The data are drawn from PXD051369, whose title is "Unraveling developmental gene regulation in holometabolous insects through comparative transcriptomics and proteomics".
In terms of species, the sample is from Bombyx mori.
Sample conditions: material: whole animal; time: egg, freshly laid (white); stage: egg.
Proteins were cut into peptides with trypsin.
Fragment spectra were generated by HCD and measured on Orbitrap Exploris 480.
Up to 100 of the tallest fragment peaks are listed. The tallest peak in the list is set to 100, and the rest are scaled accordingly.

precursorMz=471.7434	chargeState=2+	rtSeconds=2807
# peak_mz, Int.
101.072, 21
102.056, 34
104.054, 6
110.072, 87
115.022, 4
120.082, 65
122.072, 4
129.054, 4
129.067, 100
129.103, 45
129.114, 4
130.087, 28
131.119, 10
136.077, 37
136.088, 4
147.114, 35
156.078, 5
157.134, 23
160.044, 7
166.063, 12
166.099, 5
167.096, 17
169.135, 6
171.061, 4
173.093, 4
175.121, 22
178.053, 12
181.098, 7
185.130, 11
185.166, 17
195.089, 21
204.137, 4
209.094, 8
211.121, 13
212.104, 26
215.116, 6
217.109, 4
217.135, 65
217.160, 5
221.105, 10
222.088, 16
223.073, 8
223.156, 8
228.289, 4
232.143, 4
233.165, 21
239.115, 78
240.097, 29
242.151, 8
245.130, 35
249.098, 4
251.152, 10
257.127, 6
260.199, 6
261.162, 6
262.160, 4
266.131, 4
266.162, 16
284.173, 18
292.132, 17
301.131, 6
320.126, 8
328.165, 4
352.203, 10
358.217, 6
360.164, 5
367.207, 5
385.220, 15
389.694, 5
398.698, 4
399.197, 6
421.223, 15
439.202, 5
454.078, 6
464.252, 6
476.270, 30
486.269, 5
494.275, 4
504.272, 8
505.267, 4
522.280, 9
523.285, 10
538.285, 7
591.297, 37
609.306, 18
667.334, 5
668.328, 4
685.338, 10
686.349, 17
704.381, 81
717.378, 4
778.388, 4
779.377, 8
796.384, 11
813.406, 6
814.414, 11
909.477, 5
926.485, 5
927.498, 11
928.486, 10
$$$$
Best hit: THLDMIGR
P(correct): 0.90
Molecular formula: C39H67N13O12S
Calculated monoisotopic mass: 941.4753 Da
Precursor mass error: -3.2 ppm
Bonds covered: 6 of 7
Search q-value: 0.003
From protein: Myofilin variant A (778476, A0A8R2C704)
Location: 4-11
Organism: Bombyx mori
Precursor neutral mass: 941.472 Da
Peaks accounted for: {"imm(M)": 104.05, "imm(H)": 110.07, "imm(R)": 129.11, "y1": 175.12, "a2": 211.12, "y2-NH3": 215.12, "b2-H2O": 221.11, "y2": 232.14, "b2": 239.12, "b3": 352.20, "int LDM": 360.16, "y7^2": 421.22, "y4": 476.27, "y5": 591.30, "y6": 704.38}